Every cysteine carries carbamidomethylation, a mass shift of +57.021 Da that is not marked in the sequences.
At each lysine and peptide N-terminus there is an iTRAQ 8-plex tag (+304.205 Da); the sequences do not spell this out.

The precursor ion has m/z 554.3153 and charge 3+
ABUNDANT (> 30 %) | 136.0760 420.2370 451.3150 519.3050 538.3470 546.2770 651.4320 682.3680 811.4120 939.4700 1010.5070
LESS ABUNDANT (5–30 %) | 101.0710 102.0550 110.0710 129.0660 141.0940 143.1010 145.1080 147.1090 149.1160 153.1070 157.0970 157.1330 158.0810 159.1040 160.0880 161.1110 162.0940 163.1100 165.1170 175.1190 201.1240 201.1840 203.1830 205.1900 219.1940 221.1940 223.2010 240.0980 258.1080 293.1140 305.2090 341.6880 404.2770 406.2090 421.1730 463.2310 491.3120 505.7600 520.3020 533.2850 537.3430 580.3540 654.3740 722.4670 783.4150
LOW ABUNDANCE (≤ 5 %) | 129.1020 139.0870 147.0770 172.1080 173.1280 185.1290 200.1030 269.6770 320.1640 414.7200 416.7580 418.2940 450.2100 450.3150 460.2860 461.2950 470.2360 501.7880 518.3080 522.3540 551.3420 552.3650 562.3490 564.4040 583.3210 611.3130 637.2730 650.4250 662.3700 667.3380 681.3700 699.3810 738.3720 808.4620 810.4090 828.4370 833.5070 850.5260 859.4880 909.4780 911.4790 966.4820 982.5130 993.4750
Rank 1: DVYEQALSK (99%)
Mods: only the fixed ones
Molecular formula: C60[13C]14H121N17[15N]2O23
Precursor error: -3.2 ppm
Intensity explained: 61%
Protein: FIST domain-containing protein (PTTT1_LOCUS23058, A0A8J9S586)
Residues: 65-73
Protein's organism: Phaeodactylum tricornutum
Neutral mass: 1659.924 Da
Ions assigned:
538.3470	y_2
519.3050	b_2
682.3680	b_3
451.3150	y_1
136.0760	Imm-Y
811.4120	b_4
420.2370	b_1
651.4320	y_3
1010.5070	b_6
939.4700	b_5
102.0550	Imm-E
722.4670	y_4
101.0710	Imm-Q
305.2090	cleaved tag
240.0980	internal EQ-H2O
293.1140	internal YE
201.1240	internal LS
654.3740	a_3
258.1080	internal EQ
421.1730	internal YEQ
157.1330	internal AL-CO
783.4150	a_4
491.3120	a_2
911.4790	a_5
833.5070	y_5-NH3
416.7580	y_5-H2O^2
200.1030	internal QA
982.5130	a_6
993.4750	b_6-NH3
269.6770	y_2^2
172.1080	internal QA-CO
850.5260	y_5
185.1290	internal AL
173.1280	internal LS-CO

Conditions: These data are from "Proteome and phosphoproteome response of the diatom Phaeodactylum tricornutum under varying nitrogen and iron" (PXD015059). The sample was sourced from Phaeodactylum tricornutum. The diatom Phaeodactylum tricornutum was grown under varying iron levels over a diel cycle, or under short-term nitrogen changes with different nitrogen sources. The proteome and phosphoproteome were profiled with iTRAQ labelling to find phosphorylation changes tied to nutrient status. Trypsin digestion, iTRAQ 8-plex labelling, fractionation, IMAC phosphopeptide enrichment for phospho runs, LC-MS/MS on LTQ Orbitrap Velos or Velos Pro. Experimental condition: material: cells. Proteolysis: trypsin. Analysis was carried out on LTQ Orbitrap Velos.